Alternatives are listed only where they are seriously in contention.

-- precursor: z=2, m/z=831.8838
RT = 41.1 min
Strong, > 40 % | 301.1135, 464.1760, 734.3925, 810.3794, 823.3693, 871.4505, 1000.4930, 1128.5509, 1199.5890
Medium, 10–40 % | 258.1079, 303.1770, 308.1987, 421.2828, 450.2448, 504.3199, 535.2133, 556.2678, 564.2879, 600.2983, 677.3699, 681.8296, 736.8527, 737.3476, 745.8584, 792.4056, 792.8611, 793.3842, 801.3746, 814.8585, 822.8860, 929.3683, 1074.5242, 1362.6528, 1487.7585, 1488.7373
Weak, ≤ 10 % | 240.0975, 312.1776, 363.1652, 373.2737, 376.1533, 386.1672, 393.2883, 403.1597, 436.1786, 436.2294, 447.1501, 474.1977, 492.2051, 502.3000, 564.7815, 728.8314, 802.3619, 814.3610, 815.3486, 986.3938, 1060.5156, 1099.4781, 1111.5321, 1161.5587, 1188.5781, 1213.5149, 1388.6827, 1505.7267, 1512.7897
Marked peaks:
303.18,y2
450.24,y3
564.29,y4
677.37,y5
734.39,y6
871.45,y7
436.23,y7++
1000.49,y8
1128.55,y9
564.78,y9++
1199.59,y10
600.30,y10++
1362.65,y11
681.83,y11++
745.86,y12++
301.11,b2
464.18,b3
535.21,b4
929.37,b7
986.39,b8
1099.48,b9
1213.51,b10
1111.53,y9-NH3
556.27,y9-NH3++
736.85,y12-H2O++
737.35,y12-NH3++
447.15,b3-NH3
436.18,a3
823.37,p-NH3++
240.10,internal-QE-H2O
258.11,internal-QE
363.17,internal-QYA
492.21,internal-YAQE
Sequence: (+43.01)-EQYAQEHGLNFQR - 99%
PTMs: carbamylation on the N-terminus | Matched intensity: 67% | Protein match: Phosphomevalonate kinase (PMVK, Q15126) | Location: 49-61 | Stretches of unproven order: Q12-R13

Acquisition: Sampled organism(s): Homo sapiens. Sample conditions: strain: BT-474; material: cultured breast cancer cells; extract: full proteome, hydrophilic strong anion exchange fractionation; fraction: 14. Cleaved with trypsin. MS2 fragmentation method: HCD.